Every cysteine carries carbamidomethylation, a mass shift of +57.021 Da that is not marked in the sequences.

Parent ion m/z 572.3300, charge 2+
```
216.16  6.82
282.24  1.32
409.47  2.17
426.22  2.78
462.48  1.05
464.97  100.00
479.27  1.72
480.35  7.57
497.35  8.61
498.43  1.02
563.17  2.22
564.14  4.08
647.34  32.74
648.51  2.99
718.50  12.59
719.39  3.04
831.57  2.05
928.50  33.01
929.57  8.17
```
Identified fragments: y5+ (647.34); y6+ +A (718.50); y7+ +L (831.57); y8+ +P (928.50); y8++ (464.97); b2+ +TN (216.16); b4+ +PL (426.22); b5+ +A (497.35); b5-H2O+ (479.27); b5-NH3+ (480.35); b5+ 13C (498.43); y5+ 13C (648.51); y6+ 13C (719.39); y8+ 13C (929.57)
Interpretation: TNPLAPYVIR
ID confidence: probable, 90%
Modifications: none
Elemental formula: C53H86N14O14
Monoisotopic mass: 1142.6448 Da
Matched intensity: 95%
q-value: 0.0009
Species: Serendipita vermifera
Order not fixed by the main ion series: T1-N2, P6-R10

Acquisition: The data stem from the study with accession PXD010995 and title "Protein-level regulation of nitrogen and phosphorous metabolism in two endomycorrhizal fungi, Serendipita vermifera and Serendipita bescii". Organism(s): Serendipita vermifera MAFF 305830. The sample: method: 2D LC-MS/MS, LTQ Orbitrap. The sample was digested using trypsin. MS2 resolution: low (0.5 m/z tolerance).